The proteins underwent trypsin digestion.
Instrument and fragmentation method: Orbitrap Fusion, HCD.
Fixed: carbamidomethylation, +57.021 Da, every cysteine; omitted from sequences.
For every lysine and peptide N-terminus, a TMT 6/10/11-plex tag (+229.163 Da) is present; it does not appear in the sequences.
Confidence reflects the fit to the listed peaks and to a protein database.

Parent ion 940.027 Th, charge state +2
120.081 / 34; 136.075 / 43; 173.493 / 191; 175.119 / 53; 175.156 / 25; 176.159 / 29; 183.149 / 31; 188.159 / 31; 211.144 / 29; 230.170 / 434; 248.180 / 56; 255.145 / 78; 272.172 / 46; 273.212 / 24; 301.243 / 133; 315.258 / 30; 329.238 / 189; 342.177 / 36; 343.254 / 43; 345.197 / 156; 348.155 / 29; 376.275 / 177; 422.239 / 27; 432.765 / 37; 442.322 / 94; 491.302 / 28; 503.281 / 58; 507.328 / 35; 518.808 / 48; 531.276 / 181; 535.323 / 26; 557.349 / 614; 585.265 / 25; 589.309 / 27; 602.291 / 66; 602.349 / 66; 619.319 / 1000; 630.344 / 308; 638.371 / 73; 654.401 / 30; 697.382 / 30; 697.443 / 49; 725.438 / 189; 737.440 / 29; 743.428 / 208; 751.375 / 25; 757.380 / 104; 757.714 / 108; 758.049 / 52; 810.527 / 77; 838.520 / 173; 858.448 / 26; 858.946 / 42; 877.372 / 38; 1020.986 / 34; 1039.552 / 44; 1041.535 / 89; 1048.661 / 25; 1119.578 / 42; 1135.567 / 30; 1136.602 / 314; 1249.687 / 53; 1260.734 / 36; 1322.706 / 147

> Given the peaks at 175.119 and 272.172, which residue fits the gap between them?
A gap of 97.053 fits proline (P), residue mass 97.053.

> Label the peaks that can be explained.
136.075 immonium Y; 175.119 y1+; 183.149 internal IP-CO; 211.144 internal IP; 230.170 intact tag; 255.145 y2-NH3+; 272.172 y2+; 301.243 a1+; 329.238 b1+; 342.177 y3-NH3+; 348.155 internal PYS; 442.322 b2+; 557.349 b3+; 602.291 y5-NH3+; 619.319 y5+; 654.401 b4+; 697.443 a5+; 725.438 b5+; 810.527 a6+; 838.520 b6+; 1041.535 y9+; 1048.661 b8+; 1136.602 y10-H2O+; 1260.734 b10+; 1322.706 y12+

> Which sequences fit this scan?
1. VLDPAIPIPDPYSPR (0.99)
Probably co-isolated: DWVIPPINLPENSR, charge 2, m/z 940.02; its peaks: 531.276 b2+; 630.344 b3+; 743.428 b4+; 1039.552 y9+; 1249.687 y11+